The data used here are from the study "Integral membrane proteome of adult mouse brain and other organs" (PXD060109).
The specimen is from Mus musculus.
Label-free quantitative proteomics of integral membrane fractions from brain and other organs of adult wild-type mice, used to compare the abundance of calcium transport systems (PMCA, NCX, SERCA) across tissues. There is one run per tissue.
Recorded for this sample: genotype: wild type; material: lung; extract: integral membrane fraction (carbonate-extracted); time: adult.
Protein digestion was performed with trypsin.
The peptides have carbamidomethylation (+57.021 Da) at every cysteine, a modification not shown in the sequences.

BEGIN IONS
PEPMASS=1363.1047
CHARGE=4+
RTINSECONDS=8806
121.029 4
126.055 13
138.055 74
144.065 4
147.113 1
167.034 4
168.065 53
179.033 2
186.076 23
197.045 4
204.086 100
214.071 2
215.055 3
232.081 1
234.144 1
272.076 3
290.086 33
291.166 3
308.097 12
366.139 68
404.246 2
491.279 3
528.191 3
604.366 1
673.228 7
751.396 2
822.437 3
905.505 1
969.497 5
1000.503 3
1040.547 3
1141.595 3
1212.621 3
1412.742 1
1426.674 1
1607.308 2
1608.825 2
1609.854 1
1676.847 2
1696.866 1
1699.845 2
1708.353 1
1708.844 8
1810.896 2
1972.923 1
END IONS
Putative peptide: unidentified